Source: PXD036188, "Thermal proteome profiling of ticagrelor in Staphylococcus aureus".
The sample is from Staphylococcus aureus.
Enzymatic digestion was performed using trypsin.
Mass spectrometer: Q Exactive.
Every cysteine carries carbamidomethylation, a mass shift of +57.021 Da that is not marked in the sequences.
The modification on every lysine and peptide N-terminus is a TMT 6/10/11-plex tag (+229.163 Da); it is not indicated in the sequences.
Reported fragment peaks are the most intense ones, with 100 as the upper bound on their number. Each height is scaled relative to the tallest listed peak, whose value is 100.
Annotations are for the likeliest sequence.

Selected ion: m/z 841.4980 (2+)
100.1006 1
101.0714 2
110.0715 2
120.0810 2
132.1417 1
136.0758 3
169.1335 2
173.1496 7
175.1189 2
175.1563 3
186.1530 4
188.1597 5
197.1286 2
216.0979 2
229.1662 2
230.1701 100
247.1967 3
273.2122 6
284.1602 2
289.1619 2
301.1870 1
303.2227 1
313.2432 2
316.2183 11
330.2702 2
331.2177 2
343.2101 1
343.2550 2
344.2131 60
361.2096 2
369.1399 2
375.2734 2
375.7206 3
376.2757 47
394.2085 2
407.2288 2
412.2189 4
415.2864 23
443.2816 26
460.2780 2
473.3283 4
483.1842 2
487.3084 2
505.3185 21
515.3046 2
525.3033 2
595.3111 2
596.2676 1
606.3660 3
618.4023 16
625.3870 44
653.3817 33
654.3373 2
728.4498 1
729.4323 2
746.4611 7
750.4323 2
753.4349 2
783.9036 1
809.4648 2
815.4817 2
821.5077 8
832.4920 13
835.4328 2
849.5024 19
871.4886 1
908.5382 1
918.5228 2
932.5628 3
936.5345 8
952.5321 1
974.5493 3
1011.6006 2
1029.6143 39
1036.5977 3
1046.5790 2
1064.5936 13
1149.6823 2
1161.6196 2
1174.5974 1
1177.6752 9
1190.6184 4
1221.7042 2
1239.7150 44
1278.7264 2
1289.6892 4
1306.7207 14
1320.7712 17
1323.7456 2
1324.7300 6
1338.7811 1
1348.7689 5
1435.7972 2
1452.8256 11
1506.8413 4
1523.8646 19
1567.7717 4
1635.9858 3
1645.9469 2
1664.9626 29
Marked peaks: 101.0714: imm Q, 169.1335: internal VP-CO, 197.1286: internal VP, 216.0979: internal SQ, 230.1701: whole tag, 284.1602: internal PVS, 316.2183: a1, 344.2131: b1, 376.2757: y1, 407.2288: internal VE(-h2o)VP, 412.2189: internal PVSQ, 415.2864: a2, 443.2816: b2, 487.3084: y2-H2O, 505.3185: y2, 525.3033: internal PVSQL, 618.4023: y3, 625.3870: a4, 653.3817: b4, 728.4498: y4-H2O, 729.4323: y4-NH3, 746.4611: y4, 750.4323: b5, 815.4817: y5-H2O, 821.5077: a6, 832.4920: prec-H2O++, 849.5024: b6, 908.5382: a7, 918.5228: b7-H2O, 932.5628: y6, 936.5345: b7, 1011.6006: y7-H2O, 1029.6143: y7, 1036.5977: a8, 1046.5790: b8-H2O, 1064.5936: b8, 1149.6823: a9, 1177.6752: b9, 1221.7042: y9-H2O, 1239.7150: y9, 1278.7264: a10, 1289.6892: b10-NH3, 1306.7207: b10, 1320.7712: y10-H2O, 1338.7811: y10
Candidates, best first:
  NVE(-h2o)VPVSQLEK: high
Molecular formula: C70[13C]8H130N16[15N]2O22
Intensity explained: 76%
Bond coverage: 9 of 10
Neutral mass: 1680.981 Da